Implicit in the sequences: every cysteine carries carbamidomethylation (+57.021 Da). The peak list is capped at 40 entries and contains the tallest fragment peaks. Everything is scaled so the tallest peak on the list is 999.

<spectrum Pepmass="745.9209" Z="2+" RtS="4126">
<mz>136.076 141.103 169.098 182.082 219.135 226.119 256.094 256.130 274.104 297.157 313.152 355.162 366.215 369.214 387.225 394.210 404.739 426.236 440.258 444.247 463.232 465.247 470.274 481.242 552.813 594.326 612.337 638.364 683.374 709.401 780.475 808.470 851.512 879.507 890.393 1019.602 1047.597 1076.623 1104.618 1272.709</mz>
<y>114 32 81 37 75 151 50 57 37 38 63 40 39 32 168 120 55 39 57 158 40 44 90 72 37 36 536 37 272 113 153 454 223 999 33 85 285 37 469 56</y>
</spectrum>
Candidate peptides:
- ARELPAAVAPAGPASL	confident
Modifications: none
Elemental formula: C66H111N19O20
Calculated mass: 1489.8253 Da
Mass error: +1.3 ppm
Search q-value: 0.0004
Organism: Homo sapiens
Observed mass: 1489.827 Da
Order not fixed by the main ion series: A1-L4, P5-A6, P10-A11, P13-A14, S15-L16
Matched peaks:
* 141.103 = internal-PA-CO
* 169.098 = internal-PA
* 219.135 = y2
* 226.119 = internal-PAG
* 256.130 = internal-PAS
* 297.157 = internal-APAG
* 313.152 = internal-GPAS
* 369.214 = y4-H2O
* 387.225 = y4
* 394.210 = internal-PAGPA
* 404.739 = b8 2+
* 426.236 = y5-H2O
* 440.258 = b9 2+
* 444.247 = y5
* 470.274 = b4
* 481.242 = internal-PAGPAS
* 552.813 = b12 2+
* 594.326 = y7-H2O
* 612.337 = y7
* 638.364 = b6
* 683.374 = y8
* 709.401 = b7
* 780.475 = a8
* 808.470 = b8
* 851.512 = a9
* 879.507 = b9
* 1019.602 = a11
* 1047.597 = b11
* 1076.623 = a12
* 1104.618 = b12
* 1272.709 = b14

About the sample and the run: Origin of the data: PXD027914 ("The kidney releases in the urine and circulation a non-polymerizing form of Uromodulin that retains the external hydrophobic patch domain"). This sample is of Homo sapiens origin. Digestion: chymotrypsin. Fragmentation method: HCD.